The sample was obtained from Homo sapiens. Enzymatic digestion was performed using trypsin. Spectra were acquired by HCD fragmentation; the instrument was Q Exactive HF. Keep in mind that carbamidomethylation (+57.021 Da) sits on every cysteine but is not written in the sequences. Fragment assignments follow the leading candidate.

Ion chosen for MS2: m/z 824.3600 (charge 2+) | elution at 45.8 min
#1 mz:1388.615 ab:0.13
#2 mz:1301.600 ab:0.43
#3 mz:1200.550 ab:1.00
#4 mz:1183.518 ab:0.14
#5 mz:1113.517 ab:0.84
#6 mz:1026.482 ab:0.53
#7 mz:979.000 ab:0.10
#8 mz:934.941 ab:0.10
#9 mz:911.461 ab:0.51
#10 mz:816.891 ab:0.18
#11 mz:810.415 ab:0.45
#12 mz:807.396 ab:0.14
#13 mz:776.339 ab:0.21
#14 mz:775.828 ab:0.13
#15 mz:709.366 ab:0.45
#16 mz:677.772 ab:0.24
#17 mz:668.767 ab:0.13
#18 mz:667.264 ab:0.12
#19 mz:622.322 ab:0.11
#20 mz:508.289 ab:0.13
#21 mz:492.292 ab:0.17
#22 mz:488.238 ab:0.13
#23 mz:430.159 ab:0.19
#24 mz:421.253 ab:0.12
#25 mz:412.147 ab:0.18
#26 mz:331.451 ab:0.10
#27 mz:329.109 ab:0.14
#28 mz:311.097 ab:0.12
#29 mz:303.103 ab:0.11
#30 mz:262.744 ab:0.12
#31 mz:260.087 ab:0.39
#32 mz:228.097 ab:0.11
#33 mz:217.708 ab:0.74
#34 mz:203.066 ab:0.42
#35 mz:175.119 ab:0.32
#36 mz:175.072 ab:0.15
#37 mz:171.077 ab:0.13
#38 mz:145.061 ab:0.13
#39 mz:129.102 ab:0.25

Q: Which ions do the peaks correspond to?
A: y1 +R (175.119) | y3 +FV (421.253) | y4 +S (508.289) | y5 +N (622.322) | y6 +S (709.366) | y7 +T (810.415) | y8 +T (911.461) | y9 +D (1026.482) | y10 +S (1113.517) | y11 +S (1200.550) | y12 +T (1301.600) | y13 +S (1388.615) | b2 +SD (203.066) | b3 +G (260.087) | y11-NH3 (1183.518) | b4-H2O (329.109) | b5-H2O (430.159) | a2 (175.072) | internal-GS (145.061)

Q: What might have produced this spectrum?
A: SDGSTSSDTTSNSFVR, probability 99%

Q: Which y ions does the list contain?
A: y1, y3, y4, y5, y6, y7, y8, y9, y10, y11, y12 and y13.

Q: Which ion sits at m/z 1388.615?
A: m/z 1388.615 is identified as y13, representing the last 13 residues (STSSDTTSNSFVR), charge 1+.